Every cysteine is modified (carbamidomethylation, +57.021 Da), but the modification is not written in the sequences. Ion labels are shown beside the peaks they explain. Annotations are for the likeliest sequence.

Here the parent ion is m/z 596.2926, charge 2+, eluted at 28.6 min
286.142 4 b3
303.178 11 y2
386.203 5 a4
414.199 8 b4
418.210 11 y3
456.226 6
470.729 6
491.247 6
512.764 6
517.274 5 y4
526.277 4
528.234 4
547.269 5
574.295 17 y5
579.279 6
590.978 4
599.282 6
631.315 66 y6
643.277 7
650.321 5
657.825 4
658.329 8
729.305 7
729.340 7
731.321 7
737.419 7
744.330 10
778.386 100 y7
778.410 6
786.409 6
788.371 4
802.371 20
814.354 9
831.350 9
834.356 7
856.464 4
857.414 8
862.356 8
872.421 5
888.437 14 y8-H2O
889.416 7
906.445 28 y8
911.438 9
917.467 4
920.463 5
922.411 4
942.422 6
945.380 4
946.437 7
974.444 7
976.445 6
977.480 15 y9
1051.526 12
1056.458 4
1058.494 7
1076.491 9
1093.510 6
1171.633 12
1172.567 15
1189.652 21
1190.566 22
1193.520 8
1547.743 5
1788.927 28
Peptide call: VDAQFGGVDQR (99%)
PTMs: none; Formula: C50H78N16O18; Precursor error: +2.2 ppm; Bond coverage: 8 of 10

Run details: Sample origin: Adineta vaga. Experimental condition: material: whole animal soluble protein extract. Enzyme used for proteolysis: trypsin. The spectra were recorded on timsTOF Pro.